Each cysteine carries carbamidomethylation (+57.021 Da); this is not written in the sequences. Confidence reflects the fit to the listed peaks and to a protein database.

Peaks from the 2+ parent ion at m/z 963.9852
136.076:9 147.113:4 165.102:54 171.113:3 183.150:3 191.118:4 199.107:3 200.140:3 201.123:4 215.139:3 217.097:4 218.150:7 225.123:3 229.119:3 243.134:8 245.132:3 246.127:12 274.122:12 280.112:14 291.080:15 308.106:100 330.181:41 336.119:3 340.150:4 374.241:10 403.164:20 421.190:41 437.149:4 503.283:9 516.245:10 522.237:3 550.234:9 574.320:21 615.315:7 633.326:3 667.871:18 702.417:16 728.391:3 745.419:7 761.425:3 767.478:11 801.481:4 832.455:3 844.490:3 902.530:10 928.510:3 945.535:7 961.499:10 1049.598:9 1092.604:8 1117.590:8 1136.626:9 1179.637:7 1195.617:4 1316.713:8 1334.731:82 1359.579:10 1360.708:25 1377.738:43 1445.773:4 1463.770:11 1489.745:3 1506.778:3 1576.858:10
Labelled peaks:
- b2, 308.106
- y13, 1377.738
- b3, 421.190
- y13-NH3, 1360.708
- y6, 574.320
- internal CLE, 403.164
- a2, 280.112
- internal CL, 274.122
- internal CL-CO, 246.127
- y4, 374.241
- y5, 503.283
- b4, 550.234
- y10, 1092.604
- internal LE, 243.134
- y11, 1179.637
- y2, 218.150
- y7, 745.419
- y9, 945.535
- y1, 147.113
- y2-NH3, 201.123
- y2-H2O, 200.140
- y7-NH3, 728.391
- internal PT, 199.107
- internal PTSFTV, 633.326
- y14, 1506.778
- internal LE-CO, 215.139
- y8, 844.490
- a4, 522.237
- y14-NH3, 1489.745
- y9-NH3, 928.510
- internal VA, 171.113
- internal LE-H2O, 225.123
Top candidate: FCLEPTSFTVK[+43.0058]AEGVAK
How sure: good, 90%
Theoretical neutral mass: 1925.9557 Da | Error: +0.1 ppm | Backbone bonds with an ion: 13 of 16 | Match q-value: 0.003 | From protein: Oxygen-evolving enhancer protein 1, chloroplastic (KK1_012998, A0A151TI42) | Order not fixed by the main ion series: F1-C2, P5-T6, G14-V15

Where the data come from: Species: Cajanus cajan. Conditions of this sample: material: leaf. Peptides were produced with trypsin as the protease. The spectra were recorded on Q Exactive HF.